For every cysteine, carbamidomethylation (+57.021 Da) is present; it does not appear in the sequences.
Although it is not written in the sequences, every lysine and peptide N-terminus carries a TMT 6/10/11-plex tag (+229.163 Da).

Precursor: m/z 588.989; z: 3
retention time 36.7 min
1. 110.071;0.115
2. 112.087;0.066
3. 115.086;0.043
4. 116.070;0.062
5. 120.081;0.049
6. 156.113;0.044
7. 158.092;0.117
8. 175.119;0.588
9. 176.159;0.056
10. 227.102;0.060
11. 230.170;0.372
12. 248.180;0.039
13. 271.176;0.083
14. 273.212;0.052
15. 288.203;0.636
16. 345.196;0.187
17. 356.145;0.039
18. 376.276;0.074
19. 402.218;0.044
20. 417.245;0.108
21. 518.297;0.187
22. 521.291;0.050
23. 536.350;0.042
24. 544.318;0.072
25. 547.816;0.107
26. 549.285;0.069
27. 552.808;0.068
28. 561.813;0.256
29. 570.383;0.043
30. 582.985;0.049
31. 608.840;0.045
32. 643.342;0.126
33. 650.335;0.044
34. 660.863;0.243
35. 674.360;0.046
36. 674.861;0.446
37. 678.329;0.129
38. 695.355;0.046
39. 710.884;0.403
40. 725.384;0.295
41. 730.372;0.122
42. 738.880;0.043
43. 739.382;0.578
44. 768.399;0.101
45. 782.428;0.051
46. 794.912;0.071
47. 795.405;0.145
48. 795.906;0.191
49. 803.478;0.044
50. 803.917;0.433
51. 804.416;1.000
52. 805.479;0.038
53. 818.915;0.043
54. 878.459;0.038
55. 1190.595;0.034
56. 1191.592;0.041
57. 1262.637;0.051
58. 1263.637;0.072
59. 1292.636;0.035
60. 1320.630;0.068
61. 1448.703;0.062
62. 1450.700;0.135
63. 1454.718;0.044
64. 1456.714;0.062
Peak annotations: y1+ 175.119, y2+ 288.203, y3+ 417.245, y5+ 643.342, y6+ 730.372, y7++ 544.318, y8++ 608.840, y10++ 710.884, b1+ 345.196, b2+ 402.218, b3+ 549.285, b4+ 678.329, b5++ 518.297, b6++ 561.813, b8++ 674.861, b9++ 739.382, y1-NH3+ 158.092, y2-NH3+ 271.176, b6-H2O++ 552.808, a3+ 521.291, a4+ 650.335, precursor-H2O+++ 582.985, int PE 227.102, int PEE 356.145, immonium R-NH3 112.087, immonium F 120.081, tag ion 230.170
ID: DGFEKSPEELR - 99%
PTMs: only the fixed ones | Chemical formula: C72[13C]8H127N17[15N]2O25 | Protein match: Thiosulfate sulfurtransferase (Tst, P52196) | Residues: 220-230 | Neutral mass: 1763.945 Da

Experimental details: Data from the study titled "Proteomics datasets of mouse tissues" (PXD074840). Taxon: Mus musculus. Experimental condition: strain: C57BL/6N; sex: male and female mixed in TMT set. The proteins were cleaved with trypsin. The peptide ions were fragmented by HCD; the mass spectrometer was Orbitrap Exploris 240.